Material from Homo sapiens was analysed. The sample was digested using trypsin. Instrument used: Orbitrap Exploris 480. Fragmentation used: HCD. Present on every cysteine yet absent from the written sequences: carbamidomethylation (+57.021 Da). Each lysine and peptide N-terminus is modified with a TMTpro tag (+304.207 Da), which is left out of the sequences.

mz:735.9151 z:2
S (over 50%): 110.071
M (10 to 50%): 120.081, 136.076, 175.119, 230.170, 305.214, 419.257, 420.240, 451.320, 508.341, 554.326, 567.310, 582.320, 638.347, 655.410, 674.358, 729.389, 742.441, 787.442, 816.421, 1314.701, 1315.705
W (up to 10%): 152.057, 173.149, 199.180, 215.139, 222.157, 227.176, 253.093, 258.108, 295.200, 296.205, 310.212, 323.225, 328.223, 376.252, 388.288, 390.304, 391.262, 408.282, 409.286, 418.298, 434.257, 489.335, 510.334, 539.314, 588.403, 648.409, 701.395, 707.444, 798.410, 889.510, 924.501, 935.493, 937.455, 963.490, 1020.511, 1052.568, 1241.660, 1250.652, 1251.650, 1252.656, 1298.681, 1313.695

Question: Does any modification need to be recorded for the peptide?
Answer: No modifications to list.

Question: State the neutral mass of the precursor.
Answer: By the relation M = (m/z − 1.00728) × 2, M is 1469.816 Da.

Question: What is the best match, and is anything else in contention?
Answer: NYFSFGK (confidence 99%)

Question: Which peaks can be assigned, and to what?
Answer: imm F at 120.081 | imm Y at 136.076 | intact tag at 305.214 | a1 at 391.262 | b1 at 419.257 | y1 at 451.320 | y2 at 508.341 | a2 at 554.326 | b2 at 582.320 | y3 at 655.410 | a3 at 701.395 | b3 at 729.389 | y4 at 742.441 | b4-18 at 798.410 | b4 at 816.421 | y5 at 889.510 | a5 at 935.493 | b5 at 963.490 | b6 at 1020.511 | y6 at 1052.568

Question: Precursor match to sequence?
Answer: That is an error of -0.5 ppm, since the calculated m/z is 735.9155.